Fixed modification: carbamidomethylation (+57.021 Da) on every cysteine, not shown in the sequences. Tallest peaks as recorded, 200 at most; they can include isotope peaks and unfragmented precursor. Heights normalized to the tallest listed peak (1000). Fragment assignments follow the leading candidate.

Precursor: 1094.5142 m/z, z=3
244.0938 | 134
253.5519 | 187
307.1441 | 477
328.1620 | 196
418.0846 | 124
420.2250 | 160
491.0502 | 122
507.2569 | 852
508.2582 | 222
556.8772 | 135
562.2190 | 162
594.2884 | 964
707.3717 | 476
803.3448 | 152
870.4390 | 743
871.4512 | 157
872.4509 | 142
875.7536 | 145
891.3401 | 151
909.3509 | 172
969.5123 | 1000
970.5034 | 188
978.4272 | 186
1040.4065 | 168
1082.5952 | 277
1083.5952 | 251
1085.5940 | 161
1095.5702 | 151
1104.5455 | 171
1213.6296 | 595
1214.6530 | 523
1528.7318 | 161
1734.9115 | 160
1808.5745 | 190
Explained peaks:
m/z 244.0938: int. QD
m/z 307.1441: y2
m/z 420.2250: y3
m/z 507.2569: y4
m/z 508.2582: y4 13C
m/z 562.2190: b5
m/z 594.2884: y5
m/z 707.3717: y6
m/z 870.4390: y7
m/z 891.3401: b8-H2O
m/z 909.3509: b8
m/z 969.5123: y8
m/z 1040.4065: b9
m/z 1082.5952: y9
m/z 1083.5952: y9 13C
m/z 1213.6296: y10
Proposed peptide: MTAEEFEAMLNSNMQDLLMIVYLSSLCK
Assignment confidence: highly likely, 90%
Precursor mass error: +0.3 ppm
Explained intensity: 68%
Bond coverage: 12 of 27
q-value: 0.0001
Protein match: Eukaryotic translation initiation factor 3 subunit F (NEMVEDRAFT_v1g230299, A7SIV6)
Species: Nematostella vectensis
Measured neutral mass: 3280.521 Da
Residues the ladder does not order: M1-E5, F6-A8, L10-L18, C27-K28

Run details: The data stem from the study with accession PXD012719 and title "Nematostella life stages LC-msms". This one is from Nematostella vectensis. The peptides result from digestion with trypsin. Tandem mass spectra were obtained on Q Exactive by means of HCD fragmentation.